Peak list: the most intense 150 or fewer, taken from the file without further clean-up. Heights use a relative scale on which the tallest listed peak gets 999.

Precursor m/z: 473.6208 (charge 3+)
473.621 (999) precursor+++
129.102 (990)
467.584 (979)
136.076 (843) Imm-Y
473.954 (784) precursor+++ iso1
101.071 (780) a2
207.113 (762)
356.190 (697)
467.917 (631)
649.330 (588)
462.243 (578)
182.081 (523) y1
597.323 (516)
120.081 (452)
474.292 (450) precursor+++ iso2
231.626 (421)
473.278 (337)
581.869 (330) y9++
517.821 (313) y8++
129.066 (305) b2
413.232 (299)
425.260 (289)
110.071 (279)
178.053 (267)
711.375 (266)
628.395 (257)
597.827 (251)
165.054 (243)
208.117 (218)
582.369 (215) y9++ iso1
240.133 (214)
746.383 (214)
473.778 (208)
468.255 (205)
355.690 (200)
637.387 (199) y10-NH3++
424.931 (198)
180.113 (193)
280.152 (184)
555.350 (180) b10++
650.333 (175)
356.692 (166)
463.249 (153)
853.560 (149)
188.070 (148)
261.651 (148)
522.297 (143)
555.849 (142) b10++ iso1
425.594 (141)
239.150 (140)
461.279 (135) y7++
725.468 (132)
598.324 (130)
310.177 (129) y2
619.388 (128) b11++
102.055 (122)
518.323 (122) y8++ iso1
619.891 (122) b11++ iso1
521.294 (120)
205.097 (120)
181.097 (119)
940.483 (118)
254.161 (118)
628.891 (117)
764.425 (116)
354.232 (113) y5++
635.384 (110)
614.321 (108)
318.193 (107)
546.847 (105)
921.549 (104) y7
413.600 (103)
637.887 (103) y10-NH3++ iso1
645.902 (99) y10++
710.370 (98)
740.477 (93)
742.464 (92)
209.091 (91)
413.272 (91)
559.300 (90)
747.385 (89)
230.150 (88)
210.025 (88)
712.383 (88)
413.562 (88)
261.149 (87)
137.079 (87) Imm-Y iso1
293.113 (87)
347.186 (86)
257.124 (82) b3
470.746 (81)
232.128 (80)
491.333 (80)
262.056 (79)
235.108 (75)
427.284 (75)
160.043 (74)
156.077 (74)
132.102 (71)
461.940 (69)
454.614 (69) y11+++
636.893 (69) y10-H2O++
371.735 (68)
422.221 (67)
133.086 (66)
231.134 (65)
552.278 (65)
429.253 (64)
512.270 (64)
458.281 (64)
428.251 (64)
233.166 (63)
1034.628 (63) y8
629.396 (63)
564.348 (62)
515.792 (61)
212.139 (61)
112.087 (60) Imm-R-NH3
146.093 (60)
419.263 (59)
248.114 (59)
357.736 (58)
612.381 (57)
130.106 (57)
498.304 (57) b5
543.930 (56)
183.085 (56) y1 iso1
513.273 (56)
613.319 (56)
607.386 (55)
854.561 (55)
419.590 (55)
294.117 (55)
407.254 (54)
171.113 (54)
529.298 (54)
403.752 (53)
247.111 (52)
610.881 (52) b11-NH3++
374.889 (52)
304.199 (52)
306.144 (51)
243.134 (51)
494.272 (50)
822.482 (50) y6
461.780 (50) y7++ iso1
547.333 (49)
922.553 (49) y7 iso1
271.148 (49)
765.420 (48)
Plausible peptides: {"GAQKIVDRLKKY": "very strong"}
Modifications: none | Elemental formula: C64H111N19O17 | Explained intensity: 30% | Bond coverage: 9 of 11 | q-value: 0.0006 | Protein: Trifunctional enzyme subunit alpha, mitochondrial (HADHA, P40939)
Probably mixed in: QPPRPPPPVRDY (3+, m/z 473.59): y4 = 552.278; y5 = 649.330; y6 = 746.383; y8 = 940.483

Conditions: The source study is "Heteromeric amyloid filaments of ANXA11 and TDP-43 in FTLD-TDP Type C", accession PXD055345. organism=Homo sapiens. Sample conditions: material: prefrontal cortex, sarkosyl-insoluble filament extract; clinical group: FTLD-TDP type C; extract: sarkosyl-insoluble, chymotrypsin digest; fraction: 2. For digestion, chymotrypsin was used. Instrument = Q Exactive Plus; fragmentation = HCD.